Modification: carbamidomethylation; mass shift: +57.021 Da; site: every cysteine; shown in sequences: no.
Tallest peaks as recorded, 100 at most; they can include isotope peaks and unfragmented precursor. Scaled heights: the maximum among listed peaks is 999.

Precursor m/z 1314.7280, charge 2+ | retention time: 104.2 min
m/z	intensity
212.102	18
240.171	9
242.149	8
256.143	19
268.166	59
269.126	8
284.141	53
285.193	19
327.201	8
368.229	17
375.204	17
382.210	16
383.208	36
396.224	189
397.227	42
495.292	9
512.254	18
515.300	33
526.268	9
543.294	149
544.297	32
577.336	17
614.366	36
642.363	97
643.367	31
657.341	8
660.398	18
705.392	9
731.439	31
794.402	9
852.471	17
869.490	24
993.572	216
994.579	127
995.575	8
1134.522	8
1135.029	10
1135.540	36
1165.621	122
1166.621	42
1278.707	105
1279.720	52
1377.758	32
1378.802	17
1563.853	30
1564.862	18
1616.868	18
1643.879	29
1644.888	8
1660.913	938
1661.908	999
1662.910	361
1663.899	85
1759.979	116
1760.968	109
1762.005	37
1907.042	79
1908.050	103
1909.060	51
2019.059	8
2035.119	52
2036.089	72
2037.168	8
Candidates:
1. VLNPGLQFVPWVIGDYVAGTLTLR, probability 90%
Mods: none | Precursor mass error: -2.3 ppm | Explained intensity: 91% | Bonds covered: 12 of 23 | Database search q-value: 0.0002 | Taxon: Arabidopsis thaliana | Measured neutral mass: 2627.441 Da | Residues whose order the peaks leave open: V1-N3, P4-L6, G14-D15, Y16-V17, G19-R24
What each peak is: 212.10 (internal-NP), 242.15 (internal-LQ), 256.14 (internal-PW-CO), 268.17 (internal-PGL), 269.13 (internal-NPG), 284.14 (internal-PW), 327.20 (b3), 375.20 (internal-QFV), 382.21 (internal-LNPG), 383.21 (internal-VPW), 396.22 (internal-PGLQ), 397.23 (internal-PGLQ+i), 543.29 (internal-PGLQF), 544.30 (internal-PGLQF+i), 577.34 (b6-NH3), 642.36 (internal-PGLQFV), 643.37 (internal-PGLQFV+i), 660.40 (y6), 705.39 (b7-NH3), 731.44 (y7), 852.47 (b8-NH3), 869.49 (b8), 993.57 (y9), 994.58 (y9+i), 995.58 (y9+2i), 1165.62 (y11), 1166.62 (y11+i), 1278.71 (y12), 1279.72 (y12+i), 1377.76 (y13), 1563.85 (y14), 1564.86 (y14+i), 1643.88 (y15-NH3), 1644.89 (y15-NH3+i), 1660.91 (y15), 1661.91 (y15+i), 1662.91 (y15+2i), 1759.98 (y16), 1760.97 (y16+i), 1907.04 (y17), 1908.05 (y17+i), 1909.06 (y17+2i), 2035.12 (y18)

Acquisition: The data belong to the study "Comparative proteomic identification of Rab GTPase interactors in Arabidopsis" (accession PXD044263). The biological material was derived from Arabidopsis thaliana. Liquid-grown seedling roots treated with NAA; DTSSP crosslinking, microsome solubilisation in CHAPS, anti-GFP magnetic bead co-IP; short SDS-PAGE, in-gel trypsin digestion; C18 nanoLC 60 min gradient, Q Exactive HF, top-12 HCD. Sample conditions: strain: Col-0; material: roots; treatment: naphthyl acetic acid; dose: 5 µM; time: 3 days after treatment (17 days growth); medium: 0.3x Murashige and Skoog, 1% sucrose, liquid; extract: anti-GFP co-immunoprecipitation of crosslinked microsomes. Digestion enzyme: trypsin.